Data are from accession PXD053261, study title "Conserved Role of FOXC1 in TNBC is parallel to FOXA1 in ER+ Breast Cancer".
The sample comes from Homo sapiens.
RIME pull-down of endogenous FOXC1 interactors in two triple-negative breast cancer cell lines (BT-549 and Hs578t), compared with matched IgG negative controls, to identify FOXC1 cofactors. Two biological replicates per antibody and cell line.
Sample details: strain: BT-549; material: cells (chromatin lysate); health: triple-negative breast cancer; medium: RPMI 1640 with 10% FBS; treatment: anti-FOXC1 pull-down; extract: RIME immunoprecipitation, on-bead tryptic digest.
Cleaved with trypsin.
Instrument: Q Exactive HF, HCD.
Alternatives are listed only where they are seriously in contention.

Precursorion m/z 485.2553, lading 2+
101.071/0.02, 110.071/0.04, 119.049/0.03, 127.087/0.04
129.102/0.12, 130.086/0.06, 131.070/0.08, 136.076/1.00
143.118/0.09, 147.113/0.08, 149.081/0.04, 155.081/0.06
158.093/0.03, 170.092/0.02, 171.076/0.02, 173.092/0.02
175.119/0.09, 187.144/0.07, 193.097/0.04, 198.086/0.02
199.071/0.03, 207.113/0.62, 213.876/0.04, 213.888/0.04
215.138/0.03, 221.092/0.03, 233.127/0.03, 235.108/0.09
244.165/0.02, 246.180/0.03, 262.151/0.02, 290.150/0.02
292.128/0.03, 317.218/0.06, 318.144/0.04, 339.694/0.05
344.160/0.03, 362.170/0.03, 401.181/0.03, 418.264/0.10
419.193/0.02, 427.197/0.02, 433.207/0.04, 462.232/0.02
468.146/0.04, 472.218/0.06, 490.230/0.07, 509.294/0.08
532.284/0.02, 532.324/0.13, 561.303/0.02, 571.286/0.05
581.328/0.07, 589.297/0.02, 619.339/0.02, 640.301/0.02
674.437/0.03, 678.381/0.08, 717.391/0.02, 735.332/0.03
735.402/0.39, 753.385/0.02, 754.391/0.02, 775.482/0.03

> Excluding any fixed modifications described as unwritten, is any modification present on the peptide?
No modification to report.

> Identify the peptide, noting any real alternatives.
AYGYTLGPK
Certainty: probable

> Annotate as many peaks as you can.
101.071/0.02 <unknown>, 110.071/0.04 <unknown>, 119.049/0.03 <unknown>, 127.087/0.04 <int(GP-28)>
129.102/0.12 <y1-18>, 130.086/0.06 <y1-17>, 131.070/0.08 <unknown>, 136.076/1.00 <immonium Y>
143.118/0.09 <unknown>, 147.113/0.08 <y1>, 149.081/0.04 <unknown>, 155.081/0.06 <int(GP)>
158.093/0.03 <unknown>, 170.092/0.02 <unknown>, 171.076/0.02 <unknown>, 173.092/0.02 <unknown>
175.119/0.09 <unknown>, 187.144/0.07 <int(TL-28)>, 193.097/0.04 <int(YG-28)>, 198.086/0.02 <unknown>
199.071/0.03 <unknown>, 207.113/0.62 <a2>, 213.876/0.04 <unknown>, 213.888/0.04 <unknown>
215.138/0.03 <int(TL)>, 221.092/0.03 <int(YG)>, 233.127/0.03 <unknown>, 235.108/0.09 <b2>
244.165/0.02 <y2>, 246.180/0.03 <unknown>, 262.151/0.02 <unknown>, 290.150/0.02 <unknown>
292.128/0.03 <b3>, 317.218/0.06 <unknown>, 318.144/0.04 <unknown>, 339.694/0.05 <y6(2+)>
344.160/0.03 <unknown>, 362.170/0.03 <unknown>, 401.181/0.03 <unknown>, 418.264/0.10 <unknown>
419.193/0.02 <unknown>, 427.197/0.02 <unknown>, 433.207/0.04 <unknown>, 462.232/0.02 <unknown>
468.146/0.04 <unknown>, 472.218/0.06 <unknown>, 490.230/0.07 <unknown>, 509.294/0.08 <unknown>
532.284/0.02 <unknown>, 532.324/0.13 <unknown>, 561.303/0.02 <unknown>, 571.286/0.05 <unknown>
581.328/0.07 <unknown>, 589.297/0.02 <unknown>, 619.339/0.02 <unknown>, 640.301/0.02 <unknown>
674.437/0.03 <unknown>, 678.381/0.08 <y6>, 717.391/0.02 <y7-18>, 735.332/0.03 <unknown>
735.402/0.39 <y7>, 753.385/0.02 <unknown>, 754.391/0.02 <unknown>, 775.482/0.03 <unknown>

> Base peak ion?
The peak at m/z 136.076 comes from immonium Y, that is, the immonium ion of tyrosine.

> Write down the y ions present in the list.
y1, y2, y6 and y7.